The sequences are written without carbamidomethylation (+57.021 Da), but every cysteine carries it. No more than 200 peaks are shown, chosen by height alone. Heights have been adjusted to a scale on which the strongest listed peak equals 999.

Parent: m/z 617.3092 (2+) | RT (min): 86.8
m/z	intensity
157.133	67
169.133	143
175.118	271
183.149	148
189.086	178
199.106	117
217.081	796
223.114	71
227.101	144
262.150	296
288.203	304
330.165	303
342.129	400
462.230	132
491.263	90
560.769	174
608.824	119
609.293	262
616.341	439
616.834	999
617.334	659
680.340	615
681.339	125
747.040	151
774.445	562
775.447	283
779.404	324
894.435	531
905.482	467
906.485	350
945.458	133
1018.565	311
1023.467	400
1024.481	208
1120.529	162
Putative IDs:
* IPEDVAFAESR [confident]
Monoisotopic mass: 1232.6037 Da; Error: +0.1 ppm; Bonds covered: 9 of 10; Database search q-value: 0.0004; Observed mass: 1232.604 Da; Residues the ladder does not order: A8-E9
Peak assignments: 175.118 is y1 | 183.149 is a2 | 189.086 is internal ES-CO | 199.106 is internal PE-CO | 217.081 is internal ES | 227.101 is internal PE | 262.150 is y2 | 342.129 is internal PED | 462.230 is y4 | 560.769 is y10²⁺ | 609.293 is y5 | 680.340 is y6 | 681.339 is y6 isotope | 779.404 is y7 | 894.435 is y8 | 1023.467 is y9 | 1120.529 is y10

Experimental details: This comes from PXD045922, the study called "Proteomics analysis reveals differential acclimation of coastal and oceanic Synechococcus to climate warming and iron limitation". Experimental condition: organism: Synechococcus sp; material: cells; medium: Aquil synthetic seawater. Protease: trypsin. Measurements were performed with Q Exactive as the instrument.